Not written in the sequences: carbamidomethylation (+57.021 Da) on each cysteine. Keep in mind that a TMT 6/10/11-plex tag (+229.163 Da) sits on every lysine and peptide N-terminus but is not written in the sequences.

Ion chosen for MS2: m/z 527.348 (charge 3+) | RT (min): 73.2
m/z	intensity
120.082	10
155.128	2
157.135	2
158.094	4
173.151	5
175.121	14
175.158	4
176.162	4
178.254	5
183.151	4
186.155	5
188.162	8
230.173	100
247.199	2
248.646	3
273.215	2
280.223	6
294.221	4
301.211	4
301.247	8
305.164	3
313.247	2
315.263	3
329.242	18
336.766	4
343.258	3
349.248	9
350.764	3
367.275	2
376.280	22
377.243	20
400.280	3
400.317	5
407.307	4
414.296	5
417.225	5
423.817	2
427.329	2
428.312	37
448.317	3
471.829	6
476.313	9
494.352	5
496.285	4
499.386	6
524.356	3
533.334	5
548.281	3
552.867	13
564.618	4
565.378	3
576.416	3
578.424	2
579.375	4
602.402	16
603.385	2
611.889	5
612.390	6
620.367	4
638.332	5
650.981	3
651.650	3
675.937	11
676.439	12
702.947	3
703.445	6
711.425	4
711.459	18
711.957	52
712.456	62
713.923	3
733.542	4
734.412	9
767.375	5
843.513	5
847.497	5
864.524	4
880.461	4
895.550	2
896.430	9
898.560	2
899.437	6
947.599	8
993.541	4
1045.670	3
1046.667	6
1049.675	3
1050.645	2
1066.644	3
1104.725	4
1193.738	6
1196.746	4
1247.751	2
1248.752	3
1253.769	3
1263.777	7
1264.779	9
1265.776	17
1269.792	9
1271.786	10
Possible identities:
- FVGSNLKK [99%]
PTMs: only the fixed ones
Formula: C65[13C]12H129N14[15N]3O17
Share of listed intensity explained: 31%
Source protein: Uncharacterized protein (Dhaf_0247, B8G0P6)
Protein positions: 88-95
Precursor neutral mass: 1579.022 Da
Residues the ladder does not order: none
Fragment annotation: {"Imm-F": 120.08, "whole tag": 230.17, "a1": 349.25, "y2^2": 367.28, "y1": 376.28, "b1": 377.24, "y3^2": 423.82, "a2": 448.32, "b2": 476.31, "y5^2": 524.36, "b3": 533.33, "y6^2": 552.87, "y7^2": 602.40, "b4": 620.37, "y2": 733.54, "b5": 734.41, "b6": 847.50, "y6": 1104.73}

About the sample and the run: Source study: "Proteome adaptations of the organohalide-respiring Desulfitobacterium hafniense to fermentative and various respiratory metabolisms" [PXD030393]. This sample is of Desulfitobacterium hafniense DCB-2 origin. Recorded for this sample: strain: DCB-2; material: cells; extract: OFF-Gel peptide fraction; fraction: 12. The digestion used trypsin. Measured on Orbitrap Fusion Lumos (HCD).